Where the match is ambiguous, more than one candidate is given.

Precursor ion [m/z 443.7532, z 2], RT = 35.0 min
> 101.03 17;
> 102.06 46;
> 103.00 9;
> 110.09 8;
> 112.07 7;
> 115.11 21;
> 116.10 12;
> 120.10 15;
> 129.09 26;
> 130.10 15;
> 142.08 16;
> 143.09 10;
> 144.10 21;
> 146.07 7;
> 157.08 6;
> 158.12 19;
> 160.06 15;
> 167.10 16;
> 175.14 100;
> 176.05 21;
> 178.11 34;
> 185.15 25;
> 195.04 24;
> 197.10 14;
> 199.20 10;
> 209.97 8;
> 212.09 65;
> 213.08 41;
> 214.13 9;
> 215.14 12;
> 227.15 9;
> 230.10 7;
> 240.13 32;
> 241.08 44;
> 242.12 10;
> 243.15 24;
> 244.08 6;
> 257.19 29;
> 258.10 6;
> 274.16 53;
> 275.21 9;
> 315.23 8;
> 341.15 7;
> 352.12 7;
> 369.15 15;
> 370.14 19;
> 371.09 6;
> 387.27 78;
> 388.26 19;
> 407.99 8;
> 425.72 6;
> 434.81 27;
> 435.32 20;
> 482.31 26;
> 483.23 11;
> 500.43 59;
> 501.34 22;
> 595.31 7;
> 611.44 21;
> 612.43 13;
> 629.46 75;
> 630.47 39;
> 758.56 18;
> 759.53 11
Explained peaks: {"387.27": "b3", "629.46": "y5", "500.43": "y4", "241.08": "b2-NH3", "630.47": "y5 13C", "240.13": "b2-H2O", "257.19": "y2-H2O", "434.81": "p-H2O++", "129.09": "y1-H2O", "501.34": "y4 13C", "611.44": "y5-H2O", "388.26": "b3 13C", "370.14": "b3-NH3", "758.56": "y6", "369.15": "b3-H2O", "759.53": "y6 13C", "315.23": "y5++", "230.10": "a2", "595.31": "b5-NH3", "371.09": "b3-NH3 13C"}
Putative IDs:
#1 KEEQPKK: high, 95%
Mods: none
Elemental formula: C38H67N11O13
Precursor error: -0.2 ppm
Bond coverage: 3 of 6
Observed mass: 885.492 Da

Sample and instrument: The digest was prepared with trypsin. MS/MS fragmentation: HCD. Fragment m/z values are accurate only to about 0.5.